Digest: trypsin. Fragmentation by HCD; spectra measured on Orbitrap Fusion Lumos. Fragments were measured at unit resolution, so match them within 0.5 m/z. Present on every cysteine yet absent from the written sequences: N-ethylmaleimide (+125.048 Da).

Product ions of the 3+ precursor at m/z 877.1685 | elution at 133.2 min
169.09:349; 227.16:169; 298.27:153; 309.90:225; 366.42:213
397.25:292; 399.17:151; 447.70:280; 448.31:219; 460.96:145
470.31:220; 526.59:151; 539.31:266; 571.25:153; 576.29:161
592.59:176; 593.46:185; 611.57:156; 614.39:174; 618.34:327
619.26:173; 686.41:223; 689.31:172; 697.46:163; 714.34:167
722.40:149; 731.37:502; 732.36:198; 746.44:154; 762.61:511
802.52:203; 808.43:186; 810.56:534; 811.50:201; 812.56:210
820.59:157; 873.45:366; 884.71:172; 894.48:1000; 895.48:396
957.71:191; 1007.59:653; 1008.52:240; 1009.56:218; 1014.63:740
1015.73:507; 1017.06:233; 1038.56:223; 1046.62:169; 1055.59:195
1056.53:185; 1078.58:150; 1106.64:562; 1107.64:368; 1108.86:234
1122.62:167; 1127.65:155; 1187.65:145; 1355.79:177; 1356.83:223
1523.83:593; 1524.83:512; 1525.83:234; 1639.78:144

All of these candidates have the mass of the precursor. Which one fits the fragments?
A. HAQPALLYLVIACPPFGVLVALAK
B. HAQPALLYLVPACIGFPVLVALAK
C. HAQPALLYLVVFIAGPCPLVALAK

B, HAQPALLYLVPACIGFPVLVALAK.

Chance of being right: 99%
Matched peaks: b8 = 894.48, y10 = 1014.63, b9 = 1007.59, y14 = 1523.83, b10 = 1106.64, y8 = 810.56, y14 isotope = 1524.83, y14++ = 762.61, y10 isotope = 1015.73, b7 = 731.37, b8 isotope = 895.48, b10 isotope = 1107.64, b3++ = 169.09, b6 = 618.34, b8++ = 447.70, b6++ = 309.90, b7++ = 366.42, y8 isotope = 811.50, b7 isotope = 732.36, y9 = 957.71, b14++ = 808.43, y12 = 1355.79, y6 = 614.39, b6 isotope = 619.26, b7-NH3 or y13++ = 714.34, y11 = 1127.65